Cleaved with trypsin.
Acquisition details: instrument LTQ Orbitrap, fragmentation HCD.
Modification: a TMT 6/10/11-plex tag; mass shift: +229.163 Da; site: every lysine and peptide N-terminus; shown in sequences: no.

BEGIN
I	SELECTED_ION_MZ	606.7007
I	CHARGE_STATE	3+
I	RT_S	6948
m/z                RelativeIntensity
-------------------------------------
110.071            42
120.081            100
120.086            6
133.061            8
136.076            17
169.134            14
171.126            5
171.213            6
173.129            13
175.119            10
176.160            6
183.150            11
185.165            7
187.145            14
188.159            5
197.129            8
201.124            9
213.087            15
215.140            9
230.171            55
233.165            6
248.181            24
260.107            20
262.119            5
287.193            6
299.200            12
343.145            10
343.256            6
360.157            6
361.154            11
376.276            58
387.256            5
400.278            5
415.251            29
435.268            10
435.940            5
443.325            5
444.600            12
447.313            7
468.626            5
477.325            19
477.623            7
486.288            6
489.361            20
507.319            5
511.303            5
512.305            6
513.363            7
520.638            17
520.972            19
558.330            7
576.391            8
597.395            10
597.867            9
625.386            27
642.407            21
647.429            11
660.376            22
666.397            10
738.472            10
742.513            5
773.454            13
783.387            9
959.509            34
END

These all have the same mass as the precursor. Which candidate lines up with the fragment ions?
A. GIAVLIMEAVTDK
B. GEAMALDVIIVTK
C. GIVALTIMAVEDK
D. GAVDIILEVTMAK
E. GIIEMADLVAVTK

The answer is E, GIIEMADLVAVTK. Ion matches (b and y): 3 for A, 4 for B, 4 for C, 3 for D and 10 for E.

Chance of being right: 0.99
Marked peaks: 230.171 [whole tag], 287.193 [b1], 376.276 [y1], 400.278 [b2], 477.325 [y2], 511.303 [y12 3+], 513.363 [b3], 576.391 [y3], 642.407 [b4], 647.429 [y4], 773.454 [b5], 959.509 [b7]